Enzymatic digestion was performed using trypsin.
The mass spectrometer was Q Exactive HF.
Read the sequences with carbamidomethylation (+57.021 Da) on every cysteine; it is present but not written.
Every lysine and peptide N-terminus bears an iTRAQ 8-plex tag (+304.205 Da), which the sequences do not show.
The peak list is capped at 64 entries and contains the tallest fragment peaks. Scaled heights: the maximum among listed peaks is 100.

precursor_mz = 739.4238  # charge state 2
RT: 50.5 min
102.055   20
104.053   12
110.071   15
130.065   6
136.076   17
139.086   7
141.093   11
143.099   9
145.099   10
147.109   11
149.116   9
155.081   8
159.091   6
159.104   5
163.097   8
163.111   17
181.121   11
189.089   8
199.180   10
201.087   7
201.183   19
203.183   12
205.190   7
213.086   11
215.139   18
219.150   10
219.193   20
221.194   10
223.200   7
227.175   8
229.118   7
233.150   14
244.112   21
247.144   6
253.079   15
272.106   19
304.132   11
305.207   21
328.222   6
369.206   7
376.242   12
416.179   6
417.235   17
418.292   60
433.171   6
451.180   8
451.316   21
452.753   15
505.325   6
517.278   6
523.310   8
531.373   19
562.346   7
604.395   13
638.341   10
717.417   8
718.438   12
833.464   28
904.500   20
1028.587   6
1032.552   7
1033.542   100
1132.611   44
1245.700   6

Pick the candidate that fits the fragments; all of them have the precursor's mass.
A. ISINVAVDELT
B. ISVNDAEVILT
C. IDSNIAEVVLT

Answer: B, ISVNDAEVILT. The b and y ions that match come to 4 for A, 10 for B and 3 for C.

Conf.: 0.99
Labelled peaks:
102.055 y1-H2O
215.139 y2-H2O
233.150 y2
328.222 y3-H2O
416.179 int. SVND
418.292 b1
505.325 b2
604.395 b3
718.438 b4
833.464 b5
904.500 b6
1033.542 b7
1132.611 b8
1245.700 b9